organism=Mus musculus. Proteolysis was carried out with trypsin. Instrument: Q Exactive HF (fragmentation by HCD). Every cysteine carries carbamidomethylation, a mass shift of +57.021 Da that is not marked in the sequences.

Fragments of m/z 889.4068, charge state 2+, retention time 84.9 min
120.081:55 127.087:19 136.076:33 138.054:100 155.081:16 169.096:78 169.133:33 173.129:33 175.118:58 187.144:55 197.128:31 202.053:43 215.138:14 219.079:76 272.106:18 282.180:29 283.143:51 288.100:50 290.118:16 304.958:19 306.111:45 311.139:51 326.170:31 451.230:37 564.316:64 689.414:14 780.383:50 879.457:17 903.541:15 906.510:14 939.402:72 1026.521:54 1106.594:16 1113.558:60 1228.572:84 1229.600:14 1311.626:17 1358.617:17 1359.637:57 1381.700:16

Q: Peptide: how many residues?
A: Peptide length = 15 residues.

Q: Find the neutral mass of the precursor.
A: The m/z less the proton mass (1.00728), all multiplied by 2, is 1776.799 Da.

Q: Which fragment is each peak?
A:
* 175.118 = y1 +R
* 451.230 = y3 +FE
* 564.316 = y4 +I
* 780.383 = y6 +TD
* 879.457 = y7 +V
* 1026.521 = y8 +F
* 1113.558 = y9 +S
* 1228.572 = y10 +N(+0.98)
* 1359.637 = y11 +M
* 219.079 = b2 +AM(+15.99)
* 306.111 = b3 +S
* 155.081 = b2-CH4SO
* 288.100 = b3-H2O
* 120.081 = immonium F

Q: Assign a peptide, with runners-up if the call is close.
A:
1. AM(+15.99)SIMN(+0.98)SFVTDIFER 99%

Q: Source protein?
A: Histone H2B type 1-A (H2bc1, P70696), residues 60 to 74.

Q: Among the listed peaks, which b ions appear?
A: b2 and b3.

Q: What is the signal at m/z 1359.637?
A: What appears at m/z 1359.637 is y11, namely the last 11 residues (MNSFVTDIFER), charge 1+.

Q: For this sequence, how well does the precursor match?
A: The m/z calculates to 889.4104, so the error is -4.1 ppm.